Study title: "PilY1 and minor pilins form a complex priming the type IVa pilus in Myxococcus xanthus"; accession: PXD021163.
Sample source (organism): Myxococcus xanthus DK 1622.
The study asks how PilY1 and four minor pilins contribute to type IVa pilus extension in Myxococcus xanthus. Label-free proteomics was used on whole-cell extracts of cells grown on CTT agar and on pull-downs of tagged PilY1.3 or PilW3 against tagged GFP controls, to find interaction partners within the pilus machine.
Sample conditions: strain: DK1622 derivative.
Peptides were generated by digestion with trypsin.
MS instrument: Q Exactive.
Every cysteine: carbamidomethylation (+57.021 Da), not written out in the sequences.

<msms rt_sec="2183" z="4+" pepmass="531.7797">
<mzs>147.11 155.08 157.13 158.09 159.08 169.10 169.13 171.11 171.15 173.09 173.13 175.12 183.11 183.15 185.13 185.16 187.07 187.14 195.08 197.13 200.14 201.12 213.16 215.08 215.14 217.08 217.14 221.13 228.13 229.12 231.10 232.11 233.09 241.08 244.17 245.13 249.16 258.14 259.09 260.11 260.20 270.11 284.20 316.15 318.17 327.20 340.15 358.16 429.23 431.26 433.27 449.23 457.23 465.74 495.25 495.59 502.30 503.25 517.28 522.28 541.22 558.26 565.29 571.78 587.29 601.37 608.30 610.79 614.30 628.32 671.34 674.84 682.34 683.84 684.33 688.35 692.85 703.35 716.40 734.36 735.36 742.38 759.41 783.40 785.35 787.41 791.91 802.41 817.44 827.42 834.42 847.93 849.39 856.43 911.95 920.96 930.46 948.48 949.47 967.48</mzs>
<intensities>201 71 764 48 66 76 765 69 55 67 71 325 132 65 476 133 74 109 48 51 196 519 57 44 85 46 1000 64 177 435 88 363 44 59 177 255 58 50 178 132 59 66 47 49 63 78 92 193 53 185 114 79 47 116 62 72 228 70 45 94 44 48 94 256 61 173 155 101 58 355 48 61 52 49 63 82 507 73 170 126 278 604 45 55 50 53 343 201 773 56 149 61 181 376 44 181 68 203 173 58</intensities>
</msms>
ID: ALVEEVVELHRPSSEHHR
Reliability: 99%
Chemical formula: C91H146N30O29
Calculated mass: 2123.0872 Da
Precursor mass error: +1.2 ppm
Intensity explained: 34%
Species: Myxococcus xanthus
Observed mass: 2123.090 Da
Fragment annotation: 157.13 (a2); 158.09 (y1-NH3); 175.12 (y1); 185.13 (b2); 284.20 (b3); 340.15 (internal VEE-H2O); 358.16 (internal VEE); 449.23 (y3); 457.23 (internal VEEV); 495.25 (y12+++); 495.59 (y12+++ isotope); 503.25 (y8++); 571.78 (y9++); 614.30 (y15+++); 628.32 (y10++); 683.84 (y11-H2O++); 684.33 (y11-NH3++); 692.85 (y11++); 742.38 (y12++); 783.40 (y13-NH3++); 791.91 (y13++); 847.93 (y14-NH3++); 849.39 (y7); 856.43 (y14++); 911.95 (y15-H2O++); 920.96 (y15++)
Likely co-fragmented peptide: IMTDVAGNIK, 2+, precursor 531.29. Ions: 147.11 (y1); 245.13 (b2); 260.20 (y2); 431.26 (y4); 502.30 (y5); 601.37 (y6); 716.40 (y7); 817.44 (y8); 948.48 (y9)